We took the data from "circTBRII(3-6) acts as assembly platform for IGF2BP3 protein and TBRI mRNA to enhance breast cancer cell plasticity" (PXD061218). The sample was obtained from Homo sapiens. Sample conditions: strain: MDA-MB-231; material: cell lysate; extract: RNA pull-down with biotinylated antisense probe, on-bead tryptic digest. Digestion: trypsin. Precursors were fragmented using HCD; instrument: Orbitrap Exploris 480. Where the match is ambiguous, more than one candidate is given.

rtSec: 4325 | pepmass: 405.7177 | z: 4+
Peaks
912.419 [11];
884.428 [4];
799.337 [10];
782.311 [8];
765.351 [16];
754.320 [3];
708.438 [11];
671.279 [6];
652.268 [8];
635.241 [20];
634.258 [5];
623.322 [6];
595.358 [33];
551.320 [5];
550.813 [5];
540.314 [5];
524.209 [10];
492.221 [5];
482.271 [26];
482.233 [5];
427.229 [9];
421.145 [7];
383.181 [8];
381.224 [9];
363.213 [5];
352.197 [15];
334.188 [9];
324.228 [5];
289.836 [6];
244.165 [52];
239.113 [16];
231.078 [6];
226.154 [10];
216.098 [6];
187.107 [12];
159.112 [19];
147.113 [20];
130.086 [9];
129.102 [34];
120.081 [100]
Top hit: LQGHDVDFLITHPK
Match confidence: 99%
Competing matches: none close
Modifications: none
Molecular formula: C74H114N20O21
Precursor error: -3.1 ppm
Backbone bonds with an ion: 7 of 13
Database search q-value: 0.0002
From protein: DNA-directed DNA/RNA polymerase mu (POLM, Q9NP87)
Residues: 326-339
Measured neutral mass: 1618.842 Da
Peak annotations:
* 120.081 = F immonium
* 129.102 = y1-H2O
* 130.086 = y1-NH3
* 147.113 = y1
* 226.154 = y2-H2O
* 239.113 = int(TH)
* 244.165 = y2
* 334.188 = int(ITH-H2O)
* 352.197 = int(ITH)
* 363.213 = y3-H2O
* 381.224 = y3
* 383.181 = b7++
* 482.271 = y4
* 595.358 = y5
* 708.438 = y6
* 765.351 = b7
* 884.428 = a8
* 912.419 = b8